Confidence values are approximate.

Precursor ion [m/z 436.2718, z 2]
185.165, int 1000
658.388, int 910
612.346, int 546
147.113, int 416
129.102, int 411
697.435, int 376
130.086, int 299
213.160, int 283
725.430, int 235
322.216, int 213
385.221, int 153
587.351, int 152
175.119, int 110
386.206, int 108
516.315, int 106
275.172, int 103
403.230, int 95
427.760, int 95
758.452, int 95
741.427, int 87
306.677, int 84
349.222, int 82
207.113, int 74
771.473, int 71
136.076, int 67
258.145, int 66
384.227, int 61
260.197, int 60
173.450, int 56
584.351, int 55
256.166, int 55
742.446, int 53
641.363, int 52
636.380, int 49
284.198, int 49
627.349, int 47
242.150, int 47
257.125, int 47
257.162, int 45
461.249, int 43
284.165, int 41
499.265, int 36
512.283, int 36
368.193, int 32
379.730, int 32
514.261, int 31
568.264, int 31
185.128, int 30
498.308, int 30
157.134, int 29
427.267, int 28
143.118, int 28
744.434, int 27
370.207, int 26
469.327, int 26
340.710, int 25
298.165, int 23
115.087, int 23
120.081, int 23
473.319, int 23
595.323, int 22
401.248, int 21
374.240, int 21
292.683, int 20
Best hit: IDRLNIK (confidence 99%)
Intensity explained: 44%; Bonds covered: 6 of 6; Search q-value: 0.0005; Precursor neutral mass: 870.529 Da; Order not shown by the fragments: none
Assignments: 129.10 (y1-H2O+), 130.09 (y1-NH3+), 147.11 (y1+), 260.20 (y2+), 298.17 (b5-NH3++), 306.68 (b5++), 322.22 (y5++), 368.19 (b3-NH3+), 374.24 (y3+), 379.73 (y6++), 385.22 (b3+), 427.27 (parent-H2O++), 427.76 (parent-NH3++), 498.31 (b4+), 499.27 (int(DRLN)), 584.35 (a5+), 595.32 (b5-NH3+), 612.35 (b5+), 697.44 (a6+), 725.43 (b6+), 741.43 (y6-NH3+), 758.45 (y6+)
Likely co-fragmented peptide: VIAAIQQK, 2+, precursor 435.77. Ions: 213.16 (b2+), 275.17 (y2+), 284.20 (b3+), 403.23 (y3+), 516.32 (y4+), 587.35 (y5+), 658.39 (y6+), 771.47 (y7+)

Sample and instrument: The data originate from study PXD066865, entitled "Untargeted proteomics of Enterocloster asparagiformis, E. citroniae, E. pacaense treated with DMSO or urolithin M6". Experimental condition: material: cell lysate; treatment: vehicle (DMSO); time: 4 h. Enzyme used for proteolysis: trypsin. The measurements were made on Orbitrap Fusion.